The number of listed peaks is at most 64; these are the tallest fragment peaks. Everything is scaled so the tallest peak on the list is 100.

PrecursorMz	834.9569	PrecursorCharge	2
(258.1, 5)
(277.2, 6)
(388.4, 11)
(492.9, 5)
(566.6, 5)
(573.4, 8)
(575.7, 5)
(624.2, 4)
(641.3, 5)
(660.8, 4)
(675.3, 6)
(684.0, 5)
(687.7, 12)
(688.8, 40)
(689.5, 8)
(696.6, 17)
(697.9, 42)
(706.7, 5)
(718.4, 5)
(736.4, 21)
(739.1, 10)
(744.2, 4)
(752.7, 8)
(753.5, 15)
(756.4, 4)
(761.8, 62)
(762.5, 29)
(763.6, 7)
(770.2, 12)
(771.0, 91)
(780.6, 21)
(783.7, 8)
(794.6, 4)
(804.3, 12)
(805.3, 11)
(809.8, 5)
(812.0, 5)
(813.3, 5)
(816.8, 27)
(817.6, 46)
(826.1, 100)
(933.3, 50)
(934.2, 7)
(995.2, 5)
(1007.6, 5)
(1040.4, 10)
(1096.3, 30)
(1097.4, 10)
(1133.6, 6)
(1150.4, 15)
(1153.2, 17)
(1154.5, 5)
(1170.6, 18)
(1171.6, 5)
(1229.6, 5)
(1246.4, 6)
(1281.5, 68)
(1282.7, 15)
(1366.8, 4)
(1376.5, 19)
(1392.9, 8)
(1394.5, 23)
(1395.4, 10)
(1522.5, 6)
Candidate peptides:
- LYLEREEYGKLQK [0.99]
Molecular formula: C76H121N19O23 | Intensity explained: 55% | Backbone bonds with an ion: 9 of 12 | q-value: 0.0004 | From protein: COP9 signalosome complex subunit 2 (COPS2, P61201) | Residues: 158-170 | Residues whose order the peaks leave open: L1-Y2, L3-E4, G9-K10
Peak identities:
  258.1 y2-17
  277.2 b2
  566.6 y9-18(2+)
  573.4 y5
  575.7 y9(2+)
  675.3 b5
  687.7 y11-18(2+)
  688.8 b11-18(2+)
  696.6 y11(2+)
  697.9 b11(2+)
  736.4 y6
  761.8 b12(2+)
  804.3 b6
  826.1 prec-18(2+)
  933.3 b7
  934.2 b7 13C
  1096.3 b8
  1097.4 b8 13C
  1150.4 y9
  1281.5 b10
  1376.5 b11-18
  1394.5 b11
  1395.4 b11 13C
  1522.5 b12

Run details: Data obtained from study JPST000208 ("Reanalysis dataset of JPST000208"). The sample was sourced from Homo sapiens. Recorded for this sample: material: cultured cells; health: colorectal cancer; mixed cell lines: SW480 (non-metastatic) and SW620 (metastatic). Digestion protease: trypsin. Spectra were acquired on LTQ Orbitrap Velos. MS2 resolution: low (0.5 m/z tolerance).